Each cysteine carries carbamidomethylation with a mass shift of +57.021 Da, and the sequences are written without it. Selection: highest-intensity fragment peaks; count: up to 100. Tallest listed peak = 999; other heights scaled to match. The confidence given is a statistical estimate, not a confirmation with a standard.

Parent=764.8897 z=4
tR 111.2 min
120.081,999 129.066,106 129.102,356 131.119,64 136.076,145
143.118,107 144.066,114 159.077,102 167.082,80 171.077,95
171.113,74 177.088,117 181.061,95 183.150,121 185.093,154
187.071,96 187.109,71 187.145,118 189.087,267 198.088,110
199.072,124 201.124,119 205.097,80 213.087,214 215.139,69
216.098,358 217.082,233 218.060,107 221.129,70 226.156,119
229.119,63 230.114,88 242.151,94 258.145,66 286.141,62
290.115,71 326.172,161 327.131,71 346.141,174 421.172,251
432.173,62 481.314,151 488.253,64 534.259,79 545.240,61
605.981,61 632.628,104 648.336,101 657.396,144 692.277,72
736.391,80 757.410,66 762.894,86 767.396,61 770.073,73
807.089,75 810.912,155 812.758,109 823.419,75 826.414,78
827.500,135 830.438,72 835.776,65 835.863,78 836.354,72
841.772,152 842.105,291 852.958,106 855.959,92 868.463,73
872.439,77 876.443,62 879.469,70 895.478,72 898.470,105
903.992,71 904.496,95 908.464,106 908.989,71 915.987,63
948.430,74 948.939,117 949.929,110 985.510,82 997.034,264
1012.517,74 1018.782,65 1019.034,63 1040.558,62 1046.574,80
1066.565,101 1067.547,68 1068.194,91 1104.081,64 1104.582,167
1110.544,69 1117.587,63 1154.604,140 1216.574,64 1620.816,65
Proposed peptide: DTFGLSQTDVGEAAKAVCEHLGLPKAAITG (90%)
Chemical formula: C132H214N36O45S; Theoretical neutral mass: 3055.5285 Da; Precursor error: +0.4 ppm; Share of listed intensity explained: 40%; Protein match: Coatomer subunit gamma (LOC113493971, A0A7E5VHV3); Organism: Trichoplusia ni; Measured neutral mass: 3055.530 Da
Assigned peaks:
177.088 → y2+
657.396 → y7+
827.500 → y9+
903.992 → y18++
997.034 → y20++
1046.574 → y21++
1104.081 → y22++
736.391 → y22+++
1154.604 → y23++
770.073 → y23+++
812.758 → y24+++
841.772 → y25+++
879.469 → y26+++
898.470 → y27+++
217.082 → b2+
421.172 → b4+
534.259 → b5+
159.077 → y2-H2O+
895.478 → y18-NH3++
199.072 → b2-H2O+
346.141 → b3-H2O+
189.087 → a2+
258.145 → GLS internal
286.141 → VGE internal
432.173 → SQTD internal
481.314 → PKAAI internal
120.081 → F immonium
842.105 → y25+++ iso1
904.496 → y18++ iso1

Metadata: Sample species: Trichoplusia ni. Sample conditions: strain: High Five cells; material: purified recombinant human UBR4/KCMF1/CALM1 complex with copurified insect proteins; extract: HisTrap affinity and size-exclusion purification. Proteolysis: Asp-N. The spectra come from Orbitrap Exploris 480, and fragmentation was by HCD.